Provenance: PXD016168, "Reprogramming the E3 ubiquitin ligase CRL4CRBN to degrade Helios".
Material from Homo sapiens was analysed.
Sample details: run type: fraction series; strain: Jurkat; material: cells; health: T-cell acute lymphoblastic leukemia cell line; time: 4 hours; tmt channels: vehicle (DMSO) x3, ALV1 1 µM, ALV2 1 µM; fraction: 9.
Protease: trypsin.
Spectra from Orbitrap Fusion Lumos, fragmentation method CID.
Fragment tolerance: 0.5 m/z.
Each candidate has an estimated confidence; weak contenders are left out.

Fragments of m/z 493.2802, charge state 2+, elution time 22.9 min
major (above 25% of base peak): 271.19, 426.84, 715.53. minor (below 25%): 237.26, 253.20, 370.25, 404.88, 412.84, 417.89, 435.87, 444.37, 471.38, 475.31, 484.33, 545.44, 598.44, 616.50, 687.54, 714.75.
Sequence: (tmt)-TLTAVHD [confident]
PTMs: a TMT 6/10/11-plex tag on the N-terminus
Formula: C40[13C]4H73N10[15N]O14
Monoisotopic mass: 984.5443 Da
Mass error: +1.6 ppm
Share of listed intensity explained: 91%
Backbone bonds with an ion: 5 of 6
Source protein: Small ribosomal subunit protein eS7 (RPS7, P62081)
Position in protein: 121-127
Order not fixed by the main ion series: T1-L2
Labelled peaks: y2-H2O 253.20, y2 271.19, y3 370.25, b6++ 426.84, b2 444.37, p-H2O++ 484.33, b3 545.44, b4-H2O 598.44, b4 616.50, a5 687.54, b5 715.53